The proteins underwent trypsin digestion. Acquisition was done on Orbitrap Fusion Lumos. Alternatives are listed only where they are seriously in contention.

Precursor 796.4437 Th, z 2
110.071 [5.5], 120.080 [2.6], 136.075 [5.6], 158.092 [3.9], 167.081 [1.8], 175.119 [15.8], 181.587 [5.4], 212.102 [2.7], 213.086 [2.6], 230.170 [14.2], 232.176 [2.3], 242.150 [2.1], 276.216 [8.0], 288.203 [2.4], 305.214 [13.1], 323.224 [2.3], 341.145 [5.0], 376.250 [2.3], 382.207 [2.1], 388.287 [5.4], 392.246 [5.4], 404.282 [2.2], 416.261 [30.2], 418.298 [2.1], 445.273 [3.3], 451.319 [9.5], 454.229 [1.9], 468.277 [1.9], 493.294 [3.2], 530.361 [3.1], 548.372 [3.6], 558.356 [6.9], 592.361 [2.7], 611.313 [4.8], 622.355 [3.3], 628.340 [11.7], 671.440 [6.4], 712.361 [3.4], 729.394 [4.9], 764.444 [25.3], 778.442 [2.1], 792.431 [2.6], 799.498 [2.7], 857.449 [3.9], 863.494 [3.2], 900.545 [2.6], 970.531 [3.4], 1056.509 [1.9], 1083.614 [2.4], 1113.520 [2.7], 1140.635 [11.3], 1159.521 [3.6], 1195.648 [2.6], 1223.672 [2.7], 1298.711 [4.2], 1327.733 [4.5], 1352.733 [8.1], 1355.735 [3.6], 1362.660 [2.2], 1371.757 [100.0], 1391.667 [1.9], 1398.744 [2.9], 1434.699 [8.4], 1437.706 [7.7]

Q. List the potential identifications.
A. (+304.21)-M(+15.99)GLIQTPDQLR
Estimated confidence: 0.99

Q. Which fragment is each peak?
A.
158.092,y1-NH3
175.119,y1
288.203,y2
305.214,whole tag
341.145,int. PDQ
416.261,y3
445.273,b2-CH4SO
454.229,int. PDQL
558.356,b3-CH4SO
611.313,y5-NH3
622.355,b3
628.340,y5
671.440,b4-CH4SO
712.361,y6-NH3
729.394,y6
764.444,precursor-CH4SO(2+)
799.498,b5-CH4SO
857.449,y7
863.494,b5
900.545,b6-CH4SO
970.531,y8
1083.614,y9
1140.635,y10